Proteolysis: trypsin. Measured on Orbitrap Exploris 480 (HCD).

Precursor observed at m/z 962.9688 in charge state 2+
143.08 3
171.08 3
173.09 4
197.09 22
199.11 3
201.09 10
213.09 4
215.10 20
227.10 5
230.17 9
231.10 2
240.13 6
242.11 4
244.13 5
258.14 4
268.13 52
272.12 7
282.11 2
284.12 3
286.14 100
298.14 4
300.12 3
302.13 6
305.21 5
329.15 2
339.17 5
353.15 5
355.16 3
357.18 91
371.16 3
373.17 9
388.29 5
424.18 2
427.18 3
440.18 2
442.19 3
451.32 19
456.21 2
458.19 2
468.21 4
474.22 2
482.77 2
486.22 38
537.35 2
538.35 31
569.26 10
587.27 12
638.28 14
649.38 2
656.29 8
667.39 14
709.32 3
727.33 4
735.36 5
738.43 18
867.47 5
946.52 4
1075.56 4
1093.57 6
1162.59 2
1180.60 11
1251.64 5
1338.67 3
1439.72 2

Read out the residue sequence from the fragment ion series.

The 2+ precursor ion, m/z 962.9688, has neutral mass 1923.923 Da.

We read the y series from the C-terminus, starting from water plus a proton (19.018):
y1 451.32: +432.30 = K(+304.21)
y2 538.35: +87.03 = S
y3 667.39: +129.04 = E
y4 738.43: +71.04 = A
y5 867.47: +129.04 = E
y7 1093.57: +226.10 = possibly E + P (order not shown)
y8 1180.60: +87.03 = S
y9 1251.64: +71.04 = A
y10 1338.67: +87.03 = S
y11 1439.72: +101.05 = T
MH+ exceeds the last y ion by 485.21, corresponding to a gap, not read here

b series, read from the N-terminus, starting from a proton (1.007):
b2 215.10: +214.09 = possibly D + V (order not shown)
b3 286.14: +71.04 = A
b4 357.18: +71.04 = A
b5 486.22: +129.04 = E
b6 587.27: +101.05 = T

What the steps support is [214.09 Da]AAETSAS[226.10 Da]EAESK[TMTpro]; they leave the rest open.

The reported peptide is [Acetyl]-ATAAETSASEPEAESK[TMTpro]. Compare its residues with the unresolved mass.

214.09 = [Acetyl]-AT (calculated 214.095)
226.10 = EP (calculated 226.095)
Whole peptide: calculated 1923.923 Da, measured 1923.923.

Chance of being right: 99%
Ions assigned: internal AA 143.08; internal TA 173.09; b2-H2O 197.09; internal EP-CO 199.11; internal AE 201.09; internal ET-H2O 213.09; b2 215.10; internal EP 227.10; internal ET 231.10; internal TAA 244.13; a3 258.14; b3-H2O 268.13; internal AAE 272.12; internal AET-H2O 284.12; b3 286.14; internal PEA 298.14; internal AET 302.13; whole tag 305.21; b4-H2O 339.17; b4 357.18; internal TAAE 373.17; internal EPEA 427.18; y1 451.32; b5-H2O 468.21; b5 486.22; y2 538.35; b6-H2O 569.26; b6 587.27; y3-H2O 649.38; b7-H2O 656.29; y3 667.39; b8-H2O 727.33; y4 738.43; y5 867.47; y6-H2O 946.52; y7-H2O 1075.56; y7 1093.57; y8-H2O 1162.59; y8 1180.60; y9 1251.64; y10 1338.67; y11 1439.72